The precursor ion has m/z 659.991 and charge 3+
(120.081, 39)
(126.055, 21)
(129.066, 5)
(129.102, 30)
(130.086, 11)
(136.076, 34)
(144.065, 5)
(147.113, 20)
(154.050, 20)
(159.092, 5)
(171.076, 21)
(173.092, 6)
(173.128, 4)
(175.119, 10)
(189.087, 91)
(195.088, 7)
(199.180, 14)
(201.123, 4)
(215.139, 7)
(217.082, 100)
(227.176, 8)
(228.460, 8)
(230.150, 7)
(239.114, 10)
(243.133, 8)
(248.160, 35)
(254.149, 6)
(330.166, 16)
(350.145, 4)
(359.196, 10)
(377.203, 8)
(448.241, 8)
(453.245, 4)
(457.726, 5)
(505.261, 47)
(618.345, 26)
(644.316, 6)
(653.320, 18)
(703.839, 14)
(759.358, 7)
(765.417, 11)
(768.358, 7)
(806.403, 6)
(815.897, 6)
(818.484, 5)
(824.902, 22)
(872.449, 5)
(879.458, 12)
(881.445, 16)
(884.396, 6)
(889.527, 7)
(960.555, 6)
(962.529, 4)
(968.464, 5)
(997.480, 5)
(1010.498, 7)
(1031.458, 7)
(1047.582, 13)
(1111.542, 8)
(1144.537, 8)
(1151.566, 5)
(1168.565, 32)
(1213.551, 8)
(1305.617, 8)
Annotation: y1 +K (147.113) | y2 +T (248.160) | y3 +E (377.203) | y4 +A (448.241) | y5 +G (505.261) | y6 +L (618.345) | y7 +F (765.417) | y8 +N (879.458) | y9 +M (1010.498) | y10 +T (1111.542) | y11 +G (1168.565) | y12 +H (1305.617) | y12^2 (653.320) | y13^2 +T (703.839) | y14^2 +E (768.358) | y15^2 +L (824.902) | y16^2 +I (881.445) | b2 +SE (217.082) | b3 +I (330.166) | b9 (968.464) | b11 +MN (1213.551) | y1-18 (129.102) | y1-17 (130.086) | y2-18 (230.150) | y3-18 (359.196) | y12-18^2 (644.316) | y14-18^2 (759.358) | y15-18^2 (815.897) | a2 (189.087) | int GA (129.066) | int HG (195.088) | int IL-28 (199.180) | int EI-28 (215.139) | int IL (227.176) | int TH (239.114) | int EI (243.133) | immonium F (120.081)
Candidate: SEILETHGTMNFLGAETK
Match confidence: 99%
Mods: none | Chemical formula: C85H136N22O30S | Share of listed intensity explained: 75% | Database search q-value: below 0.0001 | Residues whose order the peaks leave open: S1-E2

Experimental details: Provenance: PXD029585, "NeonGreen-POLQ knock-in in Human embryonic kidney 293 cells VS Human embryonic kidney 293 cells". Organism(s): Homo sapiens. Proteolytic enzyme: trypsin. Tandem mass spectra were obtained on Orbitrap Exploris 480 by means of HCD fragmentation.